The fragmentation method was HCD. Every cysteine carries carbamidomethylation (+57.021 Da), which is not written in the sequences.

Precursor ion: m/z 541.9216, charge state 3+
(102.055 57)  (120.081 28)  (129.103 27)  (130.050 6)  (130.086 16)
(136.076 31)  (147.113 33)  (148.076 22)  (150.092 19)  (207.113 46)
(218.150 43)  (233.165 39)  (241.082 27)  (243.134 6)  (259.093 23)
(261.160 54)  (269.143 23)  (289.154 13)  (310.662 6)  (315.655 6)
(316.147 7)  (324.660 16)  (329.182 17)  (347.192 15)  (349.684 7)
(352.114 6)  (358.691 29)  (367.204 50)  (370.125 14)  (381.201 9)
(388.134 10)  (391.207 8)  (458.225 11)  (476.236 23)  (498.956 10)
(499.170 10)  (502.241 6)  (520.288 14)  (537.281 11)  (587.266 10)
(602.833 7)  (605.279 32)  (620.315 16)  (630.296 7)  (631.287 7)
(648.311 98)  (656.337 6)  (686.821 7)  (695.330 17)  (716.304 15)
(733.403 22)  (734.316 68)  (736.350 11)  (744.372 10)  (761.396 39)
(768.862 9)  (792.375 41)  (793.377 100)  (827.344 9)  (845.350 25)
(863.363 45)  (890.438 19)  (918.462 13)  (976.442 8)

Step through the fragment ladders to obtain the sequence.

Precursor at m/z 541.9216 and 3+, hence neutral mass 1622.743 Da.

y ladder from the C-terminus, baseline water + proton = 19.018:
y1 147.113: +128.095 = K
y2 218.150: +71.037 = A
y3 347.192: +129.042 = E
y4 476.236: +129.044 = E
y5 605.279: +129.043 = E
y6 734.316: +129.037 = E
y7 863.363: +129.047 = E
y8 976.442: +113.079 = L/I
End of the y ladder to MH+: 647.31 = a gap, left open

In the b series, reading runs from the N-terminus and begins at a proton (1.007):
b? 391.207: +390.200 = a gap, left open
b? 648.311: +257.104 = tentatively A + W, or E + Q, order unknown
b? 761.396: +113.085 = L/I
b? 890.438: +129.042 = E

From these steps alone: <gap 390.200><gap 257.104>LEEEEEAK. L stands for leucine or isoleucine, which have the same mass.

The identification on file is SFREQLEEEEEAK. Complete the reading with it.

SFR accounts for the 390.200 gap (calc. 390.202).
EQ accounts for the 257.104 gap (calc. 257.101).
The whole peptide comes to 1622.742 Da, against 1622.743 measured.

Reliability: confident, 99%
Labelled peaks: [(102.055, "imm(E)"), (120.081, "imm(F)"), (129.103, "y1-H2O"), (130.086, "y1-NH3"), (147.113, "y1"), (207.113, "a2"), (218.150, "y2"), (241.082, "int(EE-H2O)"), (243.134, "int(LE)"), (259.093, "int(EE)"), (315.655, "b5-H2O²⁺"), (316.147, "b5-NH3²⁺"), (324.660, "b5²⁺"), (329.182, "y3-H2O"), (347.192, "y3"), (370.125, "int(EEE-H2O)"), (381.201, "b6²⁺"), (388.134, "int(EEE)"), (391.207, "b3"), (458.225, "y4-H2O"), (476.236, "y4"), (502.241, "b4-H2O"), (587.266, "y5-H2O"), (605.279, "y5"), (620.315, "a5"), (630.296, "b5-H2O"), (631.287, "b5-NH3"), (648.311, "b5"), (686.821, "y11-NH3²⁺"), (695.330, "y11²⁺"), (716.304, "y6-H2O"), (733.403, "a6"), (734.316, "y6"), (744.372, "b6-NH3"), (761.396, "b6"), (768.862, "y12²⁺"), (845.350, "y7-H2O"), (863.363, "y7"), (890.438, "b7"), (976.442, "y8")]